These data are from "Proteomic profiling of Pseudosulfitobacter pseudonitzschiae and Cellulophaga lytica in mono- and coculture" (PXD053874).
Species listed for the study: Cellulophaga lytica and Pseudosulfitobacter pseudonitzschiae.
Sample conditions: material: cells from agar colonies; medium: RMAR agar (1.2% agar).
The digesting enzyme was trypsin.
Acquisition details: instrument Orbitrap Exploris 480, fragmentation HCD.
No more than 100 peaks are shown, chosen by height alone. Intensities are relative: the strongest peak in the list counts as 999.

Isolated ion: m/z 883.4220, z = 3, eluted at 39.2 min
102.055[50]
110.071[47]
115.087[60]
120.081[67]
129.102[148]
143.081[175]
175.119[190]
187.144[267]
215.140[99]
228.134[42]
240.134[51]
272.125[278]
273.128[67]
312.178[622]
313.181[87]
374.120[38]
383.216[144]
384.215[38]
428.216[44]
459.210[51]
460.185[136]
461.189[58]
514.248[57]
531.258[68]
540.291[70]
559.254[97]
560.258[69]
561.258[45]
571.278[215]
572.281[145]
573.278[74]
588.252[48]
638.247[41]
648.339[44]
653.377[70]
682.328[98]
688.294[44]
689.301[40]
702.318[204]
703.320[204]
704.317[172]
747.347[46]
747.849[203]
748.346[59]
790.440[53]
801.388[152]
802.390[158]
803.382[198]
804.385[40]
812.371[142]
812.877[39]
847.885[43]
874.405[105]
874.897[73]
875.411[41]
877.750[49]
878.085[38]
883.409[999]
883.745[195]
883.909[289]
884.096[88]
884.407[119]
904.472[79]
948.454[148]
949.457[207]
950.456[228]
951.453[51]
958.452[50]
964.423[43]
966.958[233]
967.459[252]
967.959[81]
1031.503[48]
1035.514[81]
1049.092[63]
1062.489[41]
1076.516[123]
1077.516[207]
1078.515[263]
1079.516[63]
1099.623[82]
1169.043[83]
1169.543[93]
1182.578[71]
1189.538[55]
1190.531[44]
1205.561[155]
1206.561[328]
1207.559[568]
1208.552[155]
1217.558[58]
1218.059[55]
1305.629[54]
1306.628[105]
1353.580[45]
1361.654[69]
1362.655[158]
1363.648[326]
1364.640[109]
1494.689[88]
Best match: TIEDEKPFDYDIFMNHILDHR
Confidence in the match: high
Modifications: none; Monoisotopic mass: 2647.2377 Da; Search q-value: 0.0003; Organism: Cellulophaga lytica; Termini: one end was not made by the enzyme; Residues the ladder does not order: T1-I2, E3-D4, P7-D11, L18-D19
Assignments:
m/z 102.055: E immonium
m/z 110.071: H immonium
m/z 120.081: F immonium
m/z 175.119: y1
m/z 187.144: a2
m/z 215.140: b2
m/z 312.178: y2
m/z 313.181: y2 isotope
m/z 374.120: int EDE
m/z 459.210: b4
m/z 540.291: y4
m/z 560.258: a5
m/z 561.258: a5 isotope
m/z 588.252: b5
m/z 638.247: int PFDYD
m/z 648.339: y10^2+
m/z 653.377: y5
m/z 790.440: y6
m/z 904.472: y7
m/z 958.452: y15-NH3^2+
m/z 966.958: y15^2+
m/z 967.459: y15^2+ isotope
m/z 967.959: y15^2+ 2nd isotope
m/z 1035.514: y8
m/z 1169.043: b19^2+
m/z 1169.543: b19^2+ isotope
m/z 1182.578: y9
m/z 1217.558: y19^2+
m/z 1218.059: y19^2+ isotope
m/z 1353.580: b11